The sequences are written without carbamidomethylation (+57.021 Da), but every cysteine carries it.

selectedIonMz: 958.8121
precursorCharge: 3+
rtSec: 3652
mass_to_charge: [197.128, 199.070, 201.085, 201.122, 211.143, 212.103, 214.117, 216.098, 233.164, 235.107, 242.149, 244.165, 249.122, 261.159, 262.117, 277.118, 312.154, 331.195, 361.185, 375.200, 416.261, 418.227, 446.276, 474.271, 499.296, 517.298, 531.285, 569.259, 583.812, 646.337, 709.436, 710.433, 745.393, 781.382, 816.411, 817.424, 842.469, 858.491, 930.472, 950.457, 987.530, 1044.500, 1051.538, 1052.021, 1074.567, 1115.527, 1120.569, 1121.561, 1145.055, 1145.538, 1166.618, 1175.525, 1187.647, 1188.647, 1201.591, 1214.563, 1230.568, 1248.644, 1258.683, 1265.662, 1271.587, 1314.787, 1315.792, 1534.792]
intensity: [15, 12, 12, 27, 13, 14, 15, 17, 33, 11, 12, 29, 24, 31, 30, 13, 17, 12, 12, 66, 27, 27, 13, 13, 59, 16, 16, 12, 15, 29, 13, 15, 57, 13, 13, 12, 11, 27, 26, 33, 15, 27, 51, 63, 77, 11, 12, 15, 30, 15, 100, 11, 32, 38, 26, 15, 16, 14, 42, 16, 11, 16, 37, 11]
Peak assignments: y2 (244.17), a2 (249.12), b2 (277.12), y3 (331.20), y4 (418.23), y5 (517.30), y6 (646.34), b6 (781.38), y15 2+ (817.42), y8 (858.49), y9 (987.53), y10 (1074.57), y11 (1187.65), y11 isotope (1188.65), y12 (1258.68)
Ranked matches:
1. FEKVNYSGTNTNNFALSELVEVSSPK | 99%
Modified residues: none
Formula: C127H196N32O44
Calculated monoisotopic mass: 2873.4083 Da
Precursor error: +2.1 ppm
Share of listed intensity explained: 26%
Bond coverage: 13 of 25
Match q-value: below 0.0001
Protein: Photosystem I reaction center subunit IV (psaE, A0T0F3)
Organism: Phaeodactylum tricornutum
Observed mass: 2873.414 Da
Residues the ladder does not order: F1-E2, K3-Y6, S7-T11, N12-F14, L19-V20, P25-K26

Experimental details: Origin (species): Phaeodactylum tricornutum. The sample: material: cells. Proteolysis was carried out with trypsin. Instrument = Q Exactive Plus.